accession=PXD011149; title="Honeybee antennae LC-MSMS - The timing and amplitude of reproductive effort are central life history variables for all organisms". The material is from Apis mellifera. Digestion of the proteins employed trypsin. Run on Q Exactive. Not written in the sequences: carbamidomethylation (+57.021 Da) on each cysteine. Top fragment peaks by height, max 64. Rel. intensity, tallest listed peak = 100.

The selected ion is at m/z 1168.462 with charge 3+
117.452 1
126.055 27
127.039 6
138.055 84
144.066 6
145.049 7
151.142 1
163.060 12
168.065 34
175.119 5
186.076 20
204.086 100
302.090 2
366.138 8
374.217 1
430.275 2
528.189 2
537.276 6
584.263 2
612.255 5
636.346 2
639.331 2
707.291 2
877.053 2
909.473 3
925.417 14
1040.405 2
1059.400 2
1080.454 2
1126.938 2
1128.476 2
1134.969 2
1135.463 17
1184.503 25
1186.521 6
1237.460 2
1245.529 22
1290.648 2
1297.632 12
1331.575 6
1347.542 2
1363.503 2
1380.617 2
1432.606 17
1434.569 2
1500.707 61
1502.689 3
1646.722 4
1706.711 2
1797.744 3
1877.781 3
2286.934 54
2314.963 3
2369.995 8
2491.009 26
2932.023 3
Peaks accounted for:
mz,ion
175.12,y1
374.22,y3
537.28,y4
636.35,y5
925.42,y7
1184.50,y10
1331.58,y11
1432.61,y12
612.26,b5
584.26,a5
138.06,HexNAc fragment oxonium
144.07,HexNAc fragment oxonium
168.07,HexNAc-2H2O oxonium
186.08,HexNAc-H2O oxonium
204.09,HexNAc oxonium
366.14,HexHexNAc oxonium
528.19,Hex2HexNAc oxonium
1245.53,Y1 2+
2286.93,Y0
First choice: VCTNHN[Glycan:HexNAc2Hex5]ETFGSDCEVYQAR
Chance of being right: 0.90
Mods: an N-glycan of composition HexNAc2Hex5 on N6 | Molecular formula: C139H215N31O70S2 | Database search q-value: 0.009 | Protein match: SPARC (LOC408937, A0A7M7GQ39) | Position in protein: 121-139 | Organism: Apis mellifera | Observed mass: 3502.364 Da | Order taken from the database: V1-H5, N6-E7, G10-D12, C13-E14, Q17-A18